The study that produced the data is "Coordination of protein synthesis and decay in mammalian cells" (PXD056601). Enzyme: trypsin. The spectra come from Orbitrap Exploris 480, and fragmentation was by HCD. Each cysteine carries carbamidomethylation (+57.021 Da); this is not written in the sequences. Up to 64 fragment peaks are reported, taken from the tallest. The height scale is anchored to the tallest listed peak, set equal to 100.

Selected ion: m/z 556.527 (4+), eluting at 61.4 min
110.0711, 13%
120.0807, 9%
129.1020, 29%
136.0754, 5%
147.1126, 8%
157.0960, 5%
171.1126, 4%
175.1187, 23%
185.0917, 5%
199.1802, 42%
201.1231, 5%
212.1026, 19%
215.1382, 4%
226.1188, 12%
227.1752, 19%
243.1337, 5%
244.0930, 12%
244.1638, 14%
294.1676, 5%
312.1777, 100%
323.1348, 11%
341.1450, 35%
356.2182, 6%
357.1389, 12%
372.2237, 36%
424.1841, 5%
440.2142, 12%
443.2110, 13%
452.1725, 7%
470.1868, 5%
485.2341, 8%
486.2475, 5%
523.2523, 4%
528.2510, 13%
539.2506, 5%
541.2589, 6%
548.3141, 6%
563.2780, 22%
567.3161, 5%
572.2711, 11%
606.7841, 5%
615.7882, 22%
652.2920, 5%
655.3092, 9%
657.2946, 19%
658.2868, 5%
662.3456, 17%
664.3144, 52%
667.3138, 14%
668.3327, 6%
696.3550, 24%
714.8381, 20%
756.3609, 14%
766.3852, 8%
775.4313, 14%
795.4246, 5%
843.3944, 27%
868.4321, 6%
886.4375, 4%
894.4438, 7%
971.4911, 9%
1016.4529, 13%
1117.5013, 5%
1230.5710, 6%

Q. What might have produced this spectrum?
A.
  IIEPNEVTPSGDKSVETDHR (0.99)

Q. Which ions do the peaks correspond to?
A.
imm. H: 110.0711
internal-PS-CO: 157.0960
y1: 175.1187
internal-PS: 185.0917
a2: 199.1802
internal-VT: 201.1231
internal-PN: 212.1026
internal-IE-CO: 215.1382
b2: 227.1752
internal-IE: 243.1337
internal-NE: 244.0930
y2-H2O: 294.1676
y2: 312.1777
internal-EPN-H2O: 323.1348
internal-EPN: 341.1450
b3: 356.2182
internal-PSGD: 357.1389
internal-PNEV: 440.2142
y12³⁺: 443.2110
internal-EPNE: 470.1868
internal-PSGDK: 485.2341
y8²⁺: 486.2475
y4: 528.2510
internal-PNEVT: 541.2589
b5: 567.3161
y10²⁺: 572.2711
y11-H2O²⁺: 606.7841
y11²⁺: 615.7882
y12-H2O²⁺: 655.3092
y5: 657.2946
y12²⁺: 664.3144
b6: 696.3550
y13²⁺: 714.8381
y6: 756.3609
b7: 795.4246
y7: 843.3944
y8: 971.4911
y11: 1230.5710
Likely interfering peptide: AATHSAQVQLVSEATR/3 at m/z 556.96, with y5 563.2780, y6 662.3456, b7 667.3138, b8 766.3852, y7 775.4313, b9 894.4438